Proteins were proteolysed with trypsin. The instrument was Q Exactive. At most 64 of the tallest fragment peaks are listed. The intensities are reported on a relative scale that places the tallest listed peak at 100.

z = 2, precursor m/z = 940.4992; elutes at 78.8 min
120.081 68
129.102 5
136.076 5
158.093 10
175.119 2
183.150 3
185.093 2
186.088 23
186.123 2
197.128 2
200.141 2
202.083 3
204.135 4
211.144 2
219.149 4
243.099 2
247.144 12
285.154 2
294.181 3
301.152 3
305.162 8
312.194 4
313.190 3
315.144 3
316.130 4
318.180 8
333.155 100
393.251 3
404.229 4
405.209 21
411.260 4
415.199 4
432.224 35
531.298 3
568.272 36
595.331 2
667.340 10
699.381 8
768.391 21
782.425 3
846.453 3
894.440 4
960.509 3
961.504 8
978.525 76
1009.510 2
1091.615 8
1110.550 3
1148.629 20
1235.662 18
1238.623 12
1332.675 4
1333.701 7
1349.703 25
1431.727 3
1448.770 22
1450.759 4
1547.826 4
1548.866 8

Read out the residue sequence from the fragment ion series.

Neutral precursor mass: 1878.984 Da, from m/z 940.4992 at charge 2+.

For the y series, read from the C-terminus and start from water plus a proton (19.018):
y2 204.135: +185.117 = a gap that may be G + K (this step gives no order)
y3 318.180: +114.045 = N
y4 405.209: +87.029 = S
y5 568.272: +163.063 = Y
y6 667.340: +99.068 = V
y7 768.391: +101.051 = T
y9 978.525: +210.134 = a gap that may be L/I + P (this step gives no order)
y10 1091.615: +113.090 = L/I
y11 1148.629: +57.014 = G
y12 1235.662: +87.033 = S
y13 1349.703: +114.041 = N
y14 1448.770: +99.067 = V
Beyond the last y ion, up to the whole peptide (MH+): 431.22 = a gap, left open

Reading from the N-terminal end, the b series starts at a proton (1.007):
b2 186.088: +185.081 = a gap that may be A + N, or G + Q (this step gives no order)
b3 333.155: +147.067 = F
b4 432.224: +99.069 = V
b5 531.298: +99.074 = V

These singly charged ions give only part of the sequence: <gap 185.081>FVVNSGL<gap 210.134>TVYSN<gap 185.117>. Each L may be isoleucine.

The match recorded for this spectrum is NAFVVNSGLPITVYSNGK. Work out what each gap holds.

NA accounts for the 185.081 gap (calc. 185.080).
PI accounts for the 210.134 gap (calc. 210.137).
GK accounts for the 185.117 gap (calc. 185.116).
Peptide mass: 1878.984 Da (calculated).

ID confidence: near certain, 99%
Ions assigned: 120.081 immonium F; 129.102 y1-H2O; 136.076 immonium Y; 158.093 a2; 183.150 internal LP-CO; 186.088 b2; 186.123 y2-H2O; 202.083 internal NS; 204.135 y2; 211.144 internal LP; 219.149 internal FV-CO; 247.144 internal FV; 294.181 internal PIT-H2O; 301.152 y3-NH3; 305.162 a3; 312.194 internal PIT; 315.144 b3-H2O; 316.130 b3-NH3; 318.180 y3; 333.155 b3; 404.229 a4; 405.209 y4; 411.260 internal PITV; 415.199 b4-NH3; 432.224 b4; 531.298 b5; 568.272 y5; 667.340 y6; 768.391 y7; 960.509 y9-H2O; 961.504 y9-NH3; 978.525 y9; 1091.615 y10; 1148.629 y11; 1235.662 y12; 1332.675 y13-NH3; 1349.703 y13; 1448.770 y14